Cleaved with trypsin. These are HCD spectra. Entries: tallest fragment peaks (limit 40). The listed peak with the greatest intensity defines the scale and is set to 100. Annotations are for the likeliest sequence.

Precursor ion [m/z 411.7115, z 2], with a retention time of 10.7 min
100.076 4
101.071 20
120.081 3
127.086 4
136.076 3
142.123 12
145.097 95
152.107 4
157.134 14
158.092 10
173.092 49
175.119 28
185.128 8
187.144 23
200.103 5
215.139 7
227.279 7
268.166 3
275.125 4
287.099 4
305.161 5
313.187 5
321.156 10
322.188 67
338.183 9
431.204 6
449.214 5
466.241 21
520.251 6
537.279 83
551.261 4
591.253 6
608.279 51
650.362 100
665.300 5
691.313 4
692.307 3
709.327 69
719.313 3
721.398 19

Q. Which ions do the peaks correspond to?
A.
175.119 → y1
322.188 → y2
551.261 → y4
608.279 → y5
709.327 → y6
215.139 → b2
158.092 → y1-NH3
305.161 → y2-NH3
591.253 → y5-NH3
691.313 → y6-H2O
692.307 → y6-NH3
187.144 → a2
287.099 → int. GND
120.081 → imm. F

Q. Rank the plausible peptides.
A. ITGNDFR (confident, 99%)